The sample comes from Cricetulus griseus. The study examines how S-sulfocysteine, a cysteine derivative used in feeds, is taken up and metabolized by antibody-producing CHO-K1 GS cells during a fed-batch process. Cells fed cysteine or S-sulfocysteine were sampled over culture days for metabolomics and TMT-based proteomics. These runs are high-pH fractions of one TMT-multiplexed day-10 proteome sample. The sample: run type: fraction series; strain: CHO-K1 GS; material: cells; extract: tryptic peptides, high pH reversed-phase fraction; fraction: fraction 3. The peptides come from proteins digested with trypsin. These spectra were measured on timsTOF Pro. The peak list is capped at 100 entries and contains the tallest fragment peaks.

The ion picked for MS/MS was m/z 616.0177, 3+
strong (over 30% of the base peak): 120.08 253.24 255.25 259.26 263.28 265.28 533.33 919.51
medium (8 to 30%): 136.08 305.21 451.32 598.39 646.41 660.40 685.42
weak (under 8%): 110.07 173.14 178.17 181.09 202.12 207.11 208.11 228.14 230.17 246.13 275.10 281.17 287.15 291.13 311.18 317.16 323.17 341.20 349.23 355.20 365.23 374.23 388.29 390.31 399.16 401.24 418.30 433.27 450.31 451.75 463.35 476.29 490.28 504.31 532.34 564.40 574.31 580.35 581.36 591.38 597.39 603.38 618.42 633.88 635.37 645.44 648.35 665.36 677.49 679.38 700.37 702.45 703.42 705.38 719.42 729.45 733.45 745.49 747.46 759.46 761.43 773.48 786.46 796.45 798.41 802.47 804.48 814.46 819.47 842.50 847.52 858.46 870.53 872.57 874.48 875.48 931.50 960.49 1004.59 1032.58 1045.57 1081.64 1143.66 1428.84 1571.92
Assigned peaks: y1 +K[TMTpro] = 451.32, y2 +F = 598.39, y3 +S = 685.42, y4 +E = 814.46, b1 +[TMTpro]-L = 418.30, b2 +D = 533.33, b3 +L = 646.41, b4 +T = 747.46, b5 +G = 804.48, b6 +D = 919.51, b7 +L = 1032.58, y2-NH3 = 581.36, y4-H2O = 796.45, b4-H2O = 729.45, b5-H2O = 786.46, a7 = 1004.59, imm F = 120.08, intact tag = 305.21
Best hit: [TMTpro]-LDLTGDLESFK[TMTpro] - 99%
Mods: a TMTpro tag on the N-terminus and a TMTpro tag on K11
Elemental formula: C71[13C]14H138N14[15N]4O26
Theoretical neutral mass: 1845.0381 Da
Intensity explained: 26%
Bonds covered: 10 of 10
Organism: Cricetulus griseus
Neutral mass: 1845.031 Da
Residues the ladder does not order: none